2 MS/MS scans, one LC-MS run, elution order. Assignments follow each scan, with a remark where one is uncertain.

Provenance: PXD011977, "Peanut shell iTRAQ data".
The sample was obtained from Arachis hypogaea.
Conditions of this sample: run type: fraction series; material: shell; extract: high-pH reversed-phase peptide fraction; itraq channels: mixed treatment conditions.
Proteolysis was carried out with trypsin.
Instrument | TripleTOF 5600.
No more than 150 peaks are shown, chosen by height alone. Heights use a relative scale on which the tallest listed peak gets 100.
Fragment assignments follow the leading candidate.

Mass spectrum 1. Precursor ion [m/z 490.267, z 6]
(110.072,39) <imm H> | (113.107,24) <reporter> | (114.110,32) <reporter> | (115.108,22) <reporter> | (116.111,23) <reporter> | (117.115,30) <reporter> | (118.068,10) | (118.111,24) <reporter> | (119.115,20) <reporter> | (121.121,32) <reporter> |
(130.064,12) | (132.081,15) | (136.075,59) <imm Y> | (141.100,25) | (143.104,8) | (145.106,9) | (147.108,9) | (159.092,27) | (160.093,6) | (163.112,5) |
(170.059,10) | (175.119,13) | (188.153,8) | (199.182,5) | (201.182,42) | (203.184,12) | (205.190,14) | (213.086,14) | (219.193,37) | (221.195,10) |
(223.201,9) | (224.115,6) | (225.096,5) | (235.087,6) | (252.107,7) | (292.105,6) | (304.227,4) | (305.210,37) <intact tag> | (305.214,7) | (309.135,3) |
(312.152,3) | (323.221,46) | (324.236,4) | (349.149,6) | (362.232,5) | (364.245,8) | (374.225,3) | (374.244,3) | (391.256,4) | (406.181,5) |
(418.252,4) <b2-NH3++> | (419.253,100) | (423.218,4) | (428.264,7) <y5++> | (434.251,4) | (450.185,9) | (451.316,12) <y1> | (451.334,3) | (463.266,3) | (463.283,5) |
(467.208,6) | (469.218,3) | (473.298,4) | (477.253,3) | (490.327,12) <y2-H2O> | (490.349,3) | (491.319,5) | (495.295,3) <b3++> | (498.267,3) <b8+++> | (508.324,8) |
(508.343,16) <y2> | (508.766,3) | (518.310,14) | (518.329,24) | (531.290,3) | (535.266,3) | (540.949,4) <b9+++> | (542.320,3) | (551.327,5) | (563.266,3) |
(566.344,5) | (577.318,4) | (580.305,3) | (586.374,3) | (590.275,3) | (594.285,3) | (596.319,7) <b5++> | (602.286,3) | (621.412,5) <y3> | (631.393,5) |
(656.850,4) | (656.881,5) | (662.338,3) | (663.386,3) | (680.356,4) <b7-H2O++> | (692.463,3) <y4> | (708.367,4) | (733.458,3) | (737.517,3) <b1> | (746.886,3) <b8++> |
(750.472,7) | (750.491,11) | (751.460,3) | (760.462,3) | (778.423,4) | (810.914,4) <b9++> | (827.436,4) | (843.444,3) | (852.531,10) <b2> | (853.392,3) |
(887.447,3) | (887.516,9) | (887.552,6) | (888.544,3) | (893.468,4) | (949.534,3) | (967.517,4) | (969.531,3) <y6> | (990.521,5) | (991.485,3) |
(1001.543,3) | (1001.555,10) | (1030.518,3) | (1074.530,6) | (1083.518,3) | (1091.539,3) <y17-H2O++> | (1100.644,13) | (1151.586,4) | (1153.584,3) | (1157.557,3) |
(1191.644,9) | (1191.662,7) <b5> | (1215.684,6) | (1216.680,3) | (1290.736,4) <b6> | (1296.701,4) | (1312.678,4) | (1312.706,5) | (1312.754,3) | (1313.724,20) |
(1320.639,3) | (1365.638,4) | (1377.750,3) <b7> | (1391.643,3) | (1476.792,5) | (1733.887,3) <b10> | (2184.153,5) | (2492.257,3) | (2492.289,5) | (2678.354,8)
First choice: (itraq8)-K(itraq8)DHSDVSN(deam)QLYANYAIGK(itraq8)
Reliability: outside chance, 35%
Alternatives: (itraq8)-K(itraq8)DHSDVSNQ(deam)LYANYAIGK(itraq8), outside chance, 15%; (itraq8)-K(itraq8)DHSDVSNQLYANYAIGK(itraq8) via the M+1 peak, outside chance, 15%; something unlisted, outside chance, 35%

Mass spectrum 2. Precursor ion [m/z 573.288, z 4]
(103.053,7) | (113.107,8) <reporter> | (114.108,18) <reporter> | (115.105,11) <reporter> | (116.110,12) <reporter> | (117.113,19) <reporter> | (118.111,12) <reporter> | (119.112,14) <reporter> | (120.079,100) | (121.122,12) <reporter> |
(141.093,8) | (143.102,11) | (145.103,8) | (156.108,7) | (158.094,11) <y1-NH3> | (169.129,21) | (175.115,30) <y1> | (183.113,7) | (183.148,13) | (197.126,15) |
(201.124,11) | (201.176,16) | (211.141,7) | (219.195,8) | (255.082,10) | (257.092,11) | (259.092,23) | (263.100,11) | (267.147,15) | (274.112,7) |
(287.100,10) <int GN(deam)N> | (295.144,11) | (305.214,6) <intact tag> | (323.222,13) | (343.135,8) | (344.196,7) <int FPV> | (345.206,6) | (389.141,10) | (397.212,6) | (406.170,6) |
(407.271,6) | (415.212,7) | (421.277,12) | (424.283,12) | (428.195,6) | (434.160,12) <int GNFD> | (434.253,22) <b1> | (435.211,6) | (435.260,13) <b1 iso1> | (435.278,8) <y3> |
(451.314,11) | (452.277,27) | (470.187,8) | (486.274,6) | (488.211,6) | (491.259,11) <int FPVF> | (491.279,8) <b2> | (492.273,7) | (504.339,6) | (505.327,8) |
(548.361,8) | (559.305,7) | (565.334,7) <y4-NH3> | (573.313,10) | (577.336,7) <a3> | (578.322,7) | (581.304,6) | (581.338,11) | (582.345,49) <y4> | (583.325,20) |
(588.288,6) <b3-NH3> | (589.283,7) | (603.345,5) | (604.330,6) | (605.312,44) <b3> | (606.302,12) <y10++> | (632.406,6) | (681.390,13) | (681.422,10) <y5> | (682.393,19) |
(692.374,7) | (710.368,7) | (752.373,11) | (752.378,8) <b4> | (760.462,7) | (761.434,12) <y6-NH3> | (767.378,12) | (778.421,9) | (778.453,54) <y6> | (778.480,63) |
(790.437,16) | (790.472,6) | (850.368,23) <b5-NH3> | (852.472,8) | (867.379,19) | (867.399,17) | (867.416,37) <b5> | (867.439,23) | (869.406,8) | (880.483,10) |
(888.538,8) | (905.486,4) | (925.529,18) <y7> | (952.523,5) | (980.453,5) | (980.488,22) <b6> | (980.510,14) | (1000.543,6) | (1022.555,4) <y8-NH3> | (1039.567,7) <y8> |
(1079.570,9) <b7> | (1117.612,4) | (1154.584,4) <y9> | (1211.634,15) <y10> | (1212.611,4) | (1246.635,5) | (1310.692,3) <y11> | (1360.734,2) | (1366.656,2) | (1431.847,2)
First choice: (itraq8)-EGNFDLVGN(deam)NFPVFFIR
Reliability: uncertain, 60%
Alternatives: (itraq8)-EGNFDLVGNNFPVFFIR via the M+1 peak, outside chance, 20%; (itraq8)-EGNFDLVGNN(deam)FPVFFIR, outside chance, 15%
Protein: Catalase (Ahy_A08g037744, A0A445BRP0)
Protein positions: 130-146